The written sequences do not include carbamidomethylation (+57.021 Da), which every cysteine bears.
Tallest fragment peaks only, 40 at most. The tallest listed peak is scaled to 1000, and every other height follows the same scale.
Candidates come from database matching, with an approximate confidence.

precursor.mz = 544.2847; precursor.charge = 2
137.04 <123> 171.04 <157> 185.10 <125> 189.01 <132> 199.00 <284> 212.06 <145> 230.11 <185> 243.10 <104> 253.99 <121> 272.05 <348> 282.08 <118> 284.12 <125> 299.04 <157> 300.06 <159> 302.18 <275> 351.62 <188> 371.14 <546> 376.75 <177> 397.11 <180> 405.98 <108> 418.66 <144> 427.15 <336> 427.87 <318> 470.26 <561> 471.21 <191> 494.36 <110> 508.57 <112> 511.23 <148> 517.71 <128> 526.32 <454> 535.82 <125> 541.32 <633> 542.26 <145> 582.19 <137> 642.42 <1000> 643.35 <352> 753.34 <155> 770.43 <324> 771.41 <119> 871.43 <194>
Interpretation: ESTQTAVVSR[Label:13C(6)15N(4)]
Certainty: 99%
Modified residues: a heavy SILAC label on R10; Calculated monoisotopic mass: 1086.5545 Da; Matched intensity: 56%; Protein: RNA cytidine acetyltransferase (KRE33, P53914); Protein positions: 440-449; Taxon: Saccharomyces cerevisiae
Annotated peaks: y1 at 185.10, a2 at 189.01, b2-H2O at 199.00, y2 at 272.05, b3-H2O at 300.06, y3 at 371.14, y4 at 470.26, y4 M+1 at 471.21, y5 at 541.32, y5 M+1 at 542.26, y6 at 642.42, y6 M+1 at 643.35, y7-NH3 at 753.34, y7 at 770.43, y7 M+1 at 771.41, y8 at 871.43

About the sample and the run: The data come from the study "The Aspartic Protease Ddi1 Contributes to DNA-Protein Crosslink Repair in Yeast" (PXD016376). Species sampled: Saccharomyces cerevisiae. Chromatin pellets in 8 M urea, reduced/alkylated, Benzonase plus LysC then trypsin digestion, C18 desalting; 50 cm C18 nano-LC (nLC1000) on Orbitrap Fusion, HCD/EThcD fragmentation, ion-trap MS/MS, SILAC quantification. The proteins were cleaved with trypsin. Which instrument and fragmentation? Orbitrap Fusion and HCD. Fragment tolerance: 0.5 m/z.